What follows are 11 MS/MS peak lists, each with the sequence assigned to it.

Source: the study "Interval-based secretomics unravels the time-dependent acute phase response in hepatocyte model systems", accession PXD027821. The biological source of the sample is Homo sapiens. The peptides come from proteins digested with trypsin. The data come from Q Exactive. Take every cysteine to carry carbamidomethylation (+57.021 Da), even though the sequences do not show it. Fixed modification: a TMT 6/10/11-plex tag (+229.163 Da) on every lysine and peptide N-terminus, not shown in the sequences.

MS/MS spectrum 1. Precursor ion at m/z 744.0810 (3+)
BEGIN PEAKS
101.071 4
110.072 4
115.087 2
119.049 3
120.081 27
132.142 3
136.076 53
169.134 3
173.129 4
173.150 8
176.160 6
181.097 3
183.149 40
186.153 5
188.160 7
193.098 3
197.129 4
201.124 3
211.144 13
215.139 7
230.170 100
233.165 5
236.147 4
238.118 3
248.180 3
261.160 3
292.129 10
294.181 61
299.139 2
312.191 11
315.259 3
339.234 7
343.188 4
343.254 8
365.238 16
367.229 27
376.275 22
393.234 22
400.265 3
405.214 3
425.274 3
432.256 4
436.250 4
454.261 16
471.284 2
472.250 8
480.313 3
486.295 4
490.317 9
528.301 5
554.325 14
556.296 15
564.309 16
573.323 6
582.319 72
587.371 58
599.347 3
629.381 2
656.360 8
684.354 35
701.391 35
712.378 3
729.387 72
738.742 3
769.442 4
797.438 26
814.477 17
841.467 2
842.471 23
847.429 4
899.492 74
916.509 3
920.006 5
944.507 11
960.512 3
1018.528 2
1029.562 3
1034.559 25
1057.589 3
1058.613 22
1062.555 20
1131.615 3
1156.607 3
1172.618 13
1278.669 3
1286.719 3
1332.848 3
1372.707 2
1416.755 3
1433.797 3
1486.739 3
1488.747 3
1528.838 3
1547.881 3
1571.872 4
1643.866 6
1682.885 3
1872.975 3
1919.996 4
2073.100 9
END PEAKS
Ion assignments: 230.170 -> cleaved tag; 587.371 -> y_3; 136.076 -> immonium Y; 684.354 -> b_3; 120.081 -> immonium F; 797.438 -> b_4; 376.275 -> y_1; 1058.613 -> y_7; 393.234 -> b_1; 365.238 -> a_1; 556.296 -> b_2; 1172.618 -> b_7; 944.507 -> b_5; 490.317 -> y_2; 656.360 -> a_3; 472.250 -> internal DSLR; 1643.866 -> b_11; 528.301 -> a_2; 769.442 -> a_4; 486.295 -> y_6(2+); 101.071 -> immonium Q; 343.188 -> y_4-NH3(2+); 405.214 -> internal YQL; 916.509 -> a_5; 1286.719 -> y_9; 1433.797 -> y_10; 1528.838 -> b_10; 1416.755 -> y_10-NH3; 1057.589 -> b_6; 1156.607 -> y_8-NH3; 841.467 -> y_5-NH3
Best hit: YYQLFLDSLRDPNK (99%)
Elemental formula: C98[13C]8H162N22[15N]2O28 | Error: +0.5 ppm

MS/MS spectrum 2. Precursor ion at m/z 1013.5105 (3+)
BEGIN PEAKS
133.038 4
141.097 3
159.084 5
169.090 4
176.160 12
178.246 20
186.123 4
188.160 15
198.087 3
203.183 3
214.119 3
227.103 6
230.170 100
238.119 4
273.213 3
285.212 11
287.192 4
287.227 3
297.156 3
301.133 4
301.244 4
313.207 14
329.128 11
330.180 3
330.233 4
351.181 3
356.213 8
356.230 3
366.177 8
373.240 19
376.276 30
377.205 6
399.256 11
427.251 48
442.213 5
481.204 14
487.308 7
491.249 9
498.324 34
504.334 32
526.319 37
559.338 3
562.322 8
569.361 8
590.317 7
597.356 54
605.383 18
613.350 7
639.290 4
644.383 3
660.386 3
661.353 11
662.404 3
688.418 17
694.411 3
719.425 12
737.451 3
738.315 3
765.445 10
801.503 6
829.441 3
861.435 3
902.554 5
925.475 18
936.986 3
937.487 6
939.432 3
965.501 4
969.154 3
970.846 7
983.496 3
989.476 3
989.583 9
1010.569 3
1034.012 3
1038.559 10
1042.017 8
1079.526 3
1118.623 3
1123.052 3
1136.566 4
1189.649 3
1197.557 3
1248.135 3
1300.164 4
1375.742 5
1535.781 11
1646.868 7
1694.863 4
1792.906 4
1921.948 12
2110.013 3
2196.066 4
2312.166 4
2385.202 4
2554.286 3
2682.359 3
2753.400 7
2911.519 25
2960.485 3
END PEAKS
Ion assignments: 230.170 -> cleaved tag; 597.356 -> b_4-CH4SO; 427.251 -> b_2-CH4SO; 526.319 -> b_3-CH4SO; 504.334 -> y_2; 376.276 -> y_1; 925.475 -> b_7-CH4SO; 605.383 -> y_3; 688.418 -> y_4-CH4SO; 1921.948 -> b_15-CH4SO; 1535.781 -> b_12-CH4SO; 661.353 -> b_4; 1038.559 -> b_8-CH4SO; 765.445 -> b_6-CH4SO; 491.249 -> b_2; 989.583 -> y_7-CH4SO; 562.322 -> a_3; 590.317 -> b_3; 1646.868 -> y_12-CH4SO; 487.308 -> y_2-NH3; 801.503 -> y_5-CH4SO; 377.205 -> b_1; 1375.742 -> y_10-CH4SO; 902.554 -> y_6-CH4SO; 2385.202 -> y_19-CH4SO; 1792.906 -> b_14-CH4SO; 1118.623 -> y_8-CH4SO; 829.441 -> b_6; 989.476 -> b_7; 2110.013 -> b_17-CH4SO; 694.411 -> b_5-CH4SO
Best hit: M(ox)NVAPACLPERDWAESTLM(ox)TQK (90%)
Elemental formula: C124[13C]8H214N32[15N]2O41S3 | Error: +0.6 ppm

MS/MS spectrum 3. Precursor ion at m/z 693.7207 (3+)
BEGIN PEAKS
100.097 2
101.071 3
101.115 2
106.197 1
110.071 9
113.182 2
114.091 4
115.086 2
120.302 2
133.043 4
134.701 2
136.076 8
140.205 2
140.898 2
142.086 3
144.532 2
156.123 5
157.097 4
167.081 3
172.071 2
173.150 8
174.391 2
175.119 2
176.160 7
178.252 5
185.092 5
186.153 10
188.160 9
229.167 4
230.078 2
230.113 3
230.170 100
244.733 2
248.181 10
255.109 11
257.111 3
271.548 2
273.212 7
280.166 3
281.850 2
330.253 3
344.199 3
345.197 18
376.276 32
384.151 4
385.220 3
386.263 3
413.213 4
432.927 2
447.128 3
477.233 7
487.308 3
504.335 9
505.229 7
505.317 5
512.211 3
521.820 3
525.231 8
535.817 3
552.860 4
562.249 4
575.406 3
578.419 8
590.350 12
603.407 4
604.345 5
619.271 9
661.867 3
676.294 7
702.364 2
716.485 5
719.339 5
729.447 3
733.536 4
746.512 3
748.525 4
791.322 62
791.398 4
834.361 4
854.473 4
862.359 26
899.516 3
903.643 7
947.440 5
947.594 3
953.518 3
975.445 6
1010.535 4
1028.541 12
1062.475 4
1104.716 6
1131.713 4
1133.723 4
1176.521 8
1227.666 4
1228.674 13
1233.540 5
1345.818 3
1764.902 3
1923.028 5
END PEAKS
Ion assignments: 230.170 -> cleaved tag; 791.322 -> b_6; 376.276 -> y_1; 862.359 -> b_7; 345.197 -> b_1; 619.271 -> b_4; 1176.521 -> b_10; 477.233 -> a_2; 903.643 -> y_4; 676.294 -> b_5; 505.229 -> b_2; 975.445 -> b_8; 1104.716 -> y_6; 1233.540 -> b_11; 733.536 -> y_2; 1062.475 -> b_9; 552.860 -> y_6(2+); 562.249 -> b_3; 133.043 -> immonium C(cam); 834.361 -> a_7; 172.071 -> internal GGG; 230.078 -> internal GGD
Best hit: DCGGGDALSNGIKK (99%)
Elemental formula: C79[13C]12H154N21[15N]3O28S | Error: +0.2 ppm

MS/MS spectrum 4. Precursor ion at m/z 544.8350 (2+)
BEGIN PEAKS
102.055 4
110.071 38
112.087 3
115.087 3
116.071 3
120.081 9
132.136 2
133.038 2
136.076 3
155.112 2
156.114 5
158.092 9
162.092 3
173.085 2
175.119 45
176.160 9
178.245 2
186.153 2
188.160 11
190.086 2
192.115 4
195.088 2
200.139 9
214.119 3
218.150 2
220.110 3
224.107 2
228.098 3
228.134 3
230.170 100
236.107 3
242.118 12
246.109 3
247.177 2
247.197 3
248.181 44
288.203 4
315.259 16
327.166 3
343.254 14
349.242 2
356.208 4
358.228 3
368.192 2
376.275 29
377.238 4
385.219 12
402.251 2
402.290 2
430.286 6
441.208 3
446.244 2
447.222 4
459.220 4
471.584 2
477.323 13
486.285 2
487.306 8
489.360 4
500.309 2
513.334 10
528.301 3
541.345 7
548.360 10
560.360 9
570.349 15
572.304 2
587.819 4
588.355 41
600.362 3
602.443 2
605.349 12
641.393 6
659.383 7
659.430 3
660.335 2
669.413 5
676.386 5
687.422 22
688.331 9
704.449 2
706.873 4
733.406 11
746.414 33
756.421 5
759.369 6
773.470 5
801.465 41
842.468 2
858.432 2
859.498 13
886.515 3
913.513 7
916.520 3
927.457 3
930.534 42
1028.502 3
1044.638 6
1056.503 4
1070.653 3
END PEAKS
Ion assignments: 230.170 -> cleaved tag; 175.119 -> y_1; 588.355 -> b_4; 801.465 -> b_6; 746.414 -> y_7; 687.422 -> b_5; 315.259 -> a_1; 570.349 -> b_4-H2O; 343.254 -> b_1; 385.219 -> y_3-NH3; 560.360 -> a_4; 158.092 -> y_1-NH3; 487.306 -> b_3; 659.383 -> y_6; 430.286 -> b_2; 773.470 -> a_6; 669.413 -> b_5-H2O; 288.203 -> y_2; 246.109 -> internal SGT; 659.430 -> a_5; 112.087 -> immonium R-NH3; 228.098 -> internal SGT-H2O; 402.290 -> a_2
Best hit: ISGTVNIR (99%)
Elemental formula: C44[13C]4H86N13[15N]O14 | Error: +0.2 ppm

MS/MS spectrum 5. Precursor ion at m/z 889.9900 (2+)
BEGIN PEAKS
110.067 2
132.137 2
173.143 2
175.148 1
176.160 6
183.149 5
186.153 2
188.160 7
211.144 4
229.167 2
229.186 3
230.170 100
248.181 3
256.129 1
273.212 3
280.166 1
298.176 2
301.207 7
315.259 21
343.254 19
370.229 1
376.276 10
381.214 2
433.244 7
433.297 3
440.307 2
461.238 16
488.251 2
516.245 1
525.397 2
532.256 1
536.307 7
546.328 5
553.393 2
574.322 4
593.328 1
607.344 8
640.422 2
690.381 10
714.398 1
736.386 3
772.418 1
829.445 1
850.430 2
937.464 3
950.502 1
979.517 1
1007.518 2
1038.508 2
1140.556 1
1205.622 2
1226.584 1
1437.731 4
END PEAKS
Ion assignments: 230.170 -> cleaved tag; 315.259 -> a_1; 343.254 -> b_1; 376.276 -> y_1; 607.344 -> y_3; 536.307 -> y_2; 937.464 -> y_6; 736.386 -> y_4; 440.307 -> b_2; 298.176 -> internal PLS; 1038.508 -> y_7; 850.430 -> y_5; 640.422 -> b_4; 553.393 -> b_3; 525.397 -> a_3; 1226.584 -> y_9; 280.166 -> internal PLS-H2O
Best hit: LPLSTTSNEACK (99%)
Elemental formula: C70[13C]8H133N17[15N]2O25S | Error: +0.3 ppm

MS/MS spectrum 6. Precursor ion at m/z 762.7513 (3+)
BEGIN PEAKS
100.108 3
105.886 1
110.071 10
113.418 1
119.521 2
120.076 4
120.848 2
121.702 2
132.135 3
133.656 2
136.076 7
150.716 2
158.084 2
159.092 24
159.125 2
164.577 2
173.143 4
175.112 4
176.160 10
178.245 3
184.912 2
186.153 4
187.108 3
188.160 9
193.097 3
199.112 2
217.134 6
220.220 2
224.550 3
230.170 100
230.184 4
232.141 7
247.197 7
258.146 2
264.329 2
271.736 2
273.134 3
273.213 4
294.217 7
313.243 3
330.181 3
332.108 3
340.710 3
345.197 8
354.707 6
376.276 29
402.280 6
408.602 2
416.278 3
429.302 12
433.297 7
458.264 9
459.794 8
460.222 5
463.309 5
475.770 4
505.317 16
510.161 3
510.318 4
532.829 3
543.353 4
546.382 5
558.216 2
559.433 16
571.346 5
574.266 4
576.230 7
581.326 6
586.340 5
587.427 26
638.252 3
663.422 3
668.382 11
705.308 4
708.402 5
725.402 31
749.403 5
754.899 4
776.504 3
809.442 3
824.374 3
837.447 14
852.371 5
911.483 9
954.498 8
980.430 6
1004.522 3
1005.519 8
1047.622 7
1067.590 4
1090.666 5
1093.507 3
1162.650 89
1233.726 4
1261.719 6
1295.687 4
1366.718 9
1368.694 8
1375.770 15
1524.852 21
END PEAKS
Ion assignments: 230.170 -> cleaved tag; 1162.650 -> b_6; 725.402 -> y_4; 376.276 -> y_1; 587.427 -> b_1; 159.092 -> immonium W; 559.433 -> a_1; 505.317 -> y_2; 1375.770 -> b_8; 668.382 -> y_3; 911.483 -> y_5; 459.794 -> b_4(2+); 1047.622 -> b_5; 294.217 -> b_1(2+); 136.076 -> immonium Y; 576.230 -> internal PFSED; 1261.719 -> b_7; 1233.726 -> a_7; 416.278 -> b_3(2+); 332.108 -> internal SED
Best hit: KPFSEDVNWGYEK (99%)
Elemental formula: C98[13C]12H163N20[15N]3O29 | Error: +0.9 ppm

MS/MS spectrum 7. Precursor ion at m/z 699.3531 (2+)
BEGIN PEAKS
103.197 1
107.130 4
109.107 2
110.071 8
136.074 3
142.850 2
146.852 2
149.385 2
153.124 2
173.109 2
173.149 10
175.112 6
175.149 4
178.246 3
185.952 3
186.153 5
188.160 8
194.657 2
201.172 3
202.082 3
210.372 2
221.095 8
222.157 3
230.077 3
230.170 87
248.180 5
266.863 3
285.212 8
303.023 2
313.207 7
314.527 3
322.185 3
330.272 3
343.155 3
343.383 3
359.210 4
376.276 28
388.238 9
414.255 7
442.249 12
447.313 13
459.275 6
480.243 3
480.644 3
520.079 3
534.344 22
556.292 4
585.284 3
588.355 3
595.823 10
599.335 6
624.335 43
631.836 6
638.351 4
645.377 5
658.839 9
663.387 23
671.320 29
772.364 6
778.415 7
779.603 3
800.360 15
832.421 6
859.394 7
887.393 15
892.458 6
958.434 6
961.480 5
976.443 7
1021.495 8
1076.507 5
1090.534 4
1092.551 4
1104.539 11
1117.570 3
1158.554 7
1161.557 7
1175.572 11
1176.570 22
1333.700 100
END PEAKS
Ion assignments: 230.170 -> cleaved tag; 671.320 -> b_4-CH4SO; 376.276 -> y_1; 663.387 -> y_4; 534.344 -> y_3; 887.393 -> b_6-CH4SO; 800.360 -> b_5-CH4SO; 447.313 -> y_2; 442.249 -> b_2-CH4SO; 1021.495 -> y_7; 778.415 -> y_5; 958.434 -> b_7-CH4SO; 892.458 -> y_6; 645.377 -> y_4-H2O; 556.292 -> b_3-CH4SO
Best hit: M(ox)ENDESAK (99%)
Elemental formula: C51[13C]8H98N12[15N]2O22S | Error: +0.5 ppm

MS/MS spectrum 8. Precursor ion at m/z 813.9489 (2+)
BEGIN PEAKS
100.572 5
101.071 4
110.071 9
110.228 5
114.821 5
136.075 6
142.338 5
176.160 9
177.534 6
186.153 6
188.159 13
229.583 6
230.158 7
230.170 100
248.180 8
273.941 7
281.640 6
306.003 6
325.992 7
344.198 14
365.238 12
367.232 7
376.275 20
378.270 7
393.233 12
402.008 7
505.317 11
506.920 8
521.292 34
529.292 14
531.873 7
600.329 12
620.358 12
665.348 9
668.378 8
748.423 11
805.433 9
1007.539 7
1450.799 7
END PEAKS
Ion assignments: 230.170 -> cleaved tag; 521.292 -> b_2; 376.275 -> y_1; 365.238 -> a_1; 620.358 -> b_3; 393.233 -> b_1; 748.423 -> b_4; 505.317 -> y_2; 665.348 -> y_3; 805.433 -> precursor-NH3(2+); 1007.539 -> y_6; 136.075 -> immonium Y; 101.071 -> immonium Q
Best hit: YQVQTICEK (99%)
Elemental formula: C66[13C]8H121N15[15N]2O21S | Error: -1.2 ppm

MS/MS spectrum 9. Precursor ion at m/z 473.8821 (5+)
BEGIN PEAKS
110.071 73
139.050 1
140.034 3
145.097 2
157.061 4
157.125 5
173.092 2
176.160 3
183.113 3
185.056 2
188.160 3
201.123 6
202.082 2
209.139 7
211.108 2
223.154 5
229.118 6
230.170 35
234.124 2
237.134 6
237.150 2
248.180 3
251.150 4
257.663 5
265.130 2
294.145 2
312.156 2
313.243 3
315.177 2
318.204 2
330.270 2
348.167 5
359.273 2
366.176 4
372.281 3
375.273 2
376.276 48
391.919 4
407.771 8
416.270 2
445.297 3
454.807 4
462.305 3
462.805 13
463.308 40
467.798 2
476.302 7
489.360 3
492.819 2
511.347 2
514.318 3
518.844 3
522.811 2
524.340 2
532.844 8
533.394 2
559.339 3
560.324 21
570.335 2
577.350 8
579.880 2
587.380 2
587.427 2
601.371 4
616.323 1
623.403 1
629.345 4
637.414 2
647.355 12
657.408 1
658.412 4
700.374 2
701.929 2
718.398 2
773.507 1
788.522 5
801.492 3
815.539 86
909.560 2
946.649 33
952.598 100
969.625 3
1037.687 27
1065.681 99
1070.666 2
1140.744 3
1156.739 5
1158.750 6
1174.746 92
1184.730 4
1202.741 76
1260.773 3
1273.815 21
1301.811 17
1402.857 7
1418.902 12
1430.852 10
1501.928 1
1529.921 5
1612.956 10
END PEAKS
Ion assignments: 952.598 -> b_4; 1065.681 -> b_5; 1174.746 -> a_6; 815.539 -> b_3; 1202.741 -> b_6; 110.071 -> immonium H; 376.276 -> y_1; 463.308 -> y_2; 230.170 -> cleaved tag; 1037.687 -> a_5; 1273.815 -> a_7; 560.324 -> y_3-NH3; 1301.811 -> b_7; 647.355 -> y_4-NH3; 1430.852 -> b_8; 1612.956 -> b_10-H2O; 577.350 -> y_3; 209.139 -> internal HV-CO; 1402.857 -> a_8; 229.118 -> internal LD; 201.123 -> internal VT; 237.134 -> internal HV; 1529.921 -> b_9; 223.154 -> y_2-H2O(2+); 251.150 -> internal HL; 1184.730 -> b_6-H2O; 366.176 -> internal LDH; 559.339 -> y_3-H2O; 183.113 -> internal VT-H2O; 445.297 -> y_2-H2O; 587.427 -> b_1; 718.398 -> y_5-NH3; 145.097 -> internal TA-CO; 524.340 -> b_5-H2O(2+); 467.798 -> b_4-H2O(2+); 202.082 -> internal SN; 318.204 -> b_4(3+); 173.092 -> internal TA; 1501.928 -> a_9
Best hit: KLDHLHVEVTASNSK (99%)
Elemental formula: C96[13C]12H180N25[15N]3O30 | Error: +0.3 ppm

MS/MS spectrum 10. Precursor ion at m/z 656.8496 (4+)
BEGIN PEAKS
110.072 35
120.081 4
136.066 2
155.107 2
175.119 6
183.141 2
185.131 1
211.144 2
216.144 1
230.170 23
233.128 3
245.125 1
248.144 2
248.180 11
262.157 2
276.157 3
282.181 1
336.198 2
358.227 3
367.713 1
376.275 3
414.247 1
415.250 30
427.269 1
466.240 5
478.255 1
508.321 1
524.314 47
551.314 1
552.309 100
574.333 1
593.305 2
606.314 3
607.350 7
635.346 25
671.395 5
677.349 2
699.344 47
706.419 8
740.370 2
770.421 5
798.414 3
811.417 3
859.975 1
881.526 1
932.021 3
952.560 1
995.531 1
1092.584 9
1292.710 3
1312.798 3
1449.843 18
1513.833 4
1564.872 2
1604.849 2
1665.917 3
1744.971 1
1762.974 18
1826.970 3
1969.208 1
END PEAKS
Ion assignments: 552.309 -> b_4; 524.314 -> a_4; 699.344 -> b_5; 110.072 -> immonium H; 415.250 -> b_3; 635.346 -> b_5-CH4SO; 230.170 -> cleaved tag; 1762.974 -> y_14-CH4SO; 1449.843 -> y_11-CH4SO; 1092.584 -> y_10-CH4SO; 175.119 -> y_1; 671.395 -> internal PTDK; 770.421 -> a_6; 120.081 -> immonium F; 1513.833 -> y_11; 1826.970 -> y_14; 798.414 -> b_6; 1665.917 -> y_13-CH4SO; 358.227 -> b_2; 211.144 -> internal PL; 740.370 -> y_6-CH4SO; 1564.872 -> y_12-CH4SO; 593.305 -> y_5-CH4SO; 245.125 -> y_2-NH3; 282.181 -> internal PLA; 881.526 -> internal PTDKPL; 995.531 -> y_9-CH4SO
Best hit: GAGHM(ox)VPTDKPLAAFTM(ox)FSR (90%)
Elemental formula: C111[13C]8H188N28[15N]2O32S2 | Error: +1.4 ppm

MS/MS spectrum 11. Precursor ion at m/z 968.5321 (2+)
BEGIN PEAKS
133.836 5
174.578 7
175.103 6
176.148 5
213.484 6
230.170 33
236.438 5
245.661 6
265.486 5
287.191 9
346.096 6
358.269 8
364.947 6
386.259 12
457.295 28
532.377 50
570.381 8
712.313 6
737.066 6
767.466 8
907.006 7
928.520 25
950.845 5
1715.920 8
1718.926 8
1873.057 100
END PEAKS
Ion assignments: 532.377 -> y_2; 230.170 -> cleaved tag; 457.295 -> b_3; 386.259 -> b_2; 287.191 -> b_1; 358.269 -> a_2; 570.381 -> b_4
Best hit: GVAINM(ox)VTEEDKR (90%)
Elemental formula: C76[13C]8H144N20[15N]2O27S | Error: -0.2 ppm